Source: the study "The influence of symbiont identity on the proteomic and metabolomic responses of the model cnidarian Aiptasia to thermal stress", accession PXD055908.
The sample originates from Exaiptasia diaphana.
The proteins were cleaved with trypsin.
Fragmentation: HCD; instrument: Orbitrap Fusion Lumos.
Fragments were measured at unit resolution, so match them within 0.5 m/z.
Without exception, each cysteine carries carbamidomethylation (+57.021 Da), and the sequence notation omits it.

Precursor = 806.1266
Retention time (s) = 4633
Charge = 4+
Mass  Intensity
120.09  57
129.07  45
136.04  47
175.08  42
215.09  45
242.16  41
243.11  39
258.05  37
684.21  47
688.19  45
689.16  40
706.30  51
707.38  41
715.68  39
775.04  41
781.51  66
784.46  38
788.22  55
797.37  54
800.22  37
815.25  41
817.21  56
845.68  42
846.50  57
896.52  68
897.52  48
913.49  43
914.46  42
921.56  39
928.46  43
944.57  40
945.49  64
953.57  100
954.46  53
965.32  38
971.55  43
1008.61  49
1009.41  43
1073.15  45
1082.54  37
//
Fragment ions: y16(2+) (953.57), y15(2+) (896.52), y13(2+) (781.51), b7 (817.21), b17(2+) (1008.61), b6 (688.19), a2 (215.09), y1 (175.08), y21(3+) or y14(2+) (845.68), y8 (965.32)
Possible sequences:
1. LEQSDDEIEEQNTEIQNLKDELTM(ox)GQR, probability 90%
Modifications: oxidation on M24; Formula: C130H213N37O56S; Backbone bonds with an ion: 8 of 26; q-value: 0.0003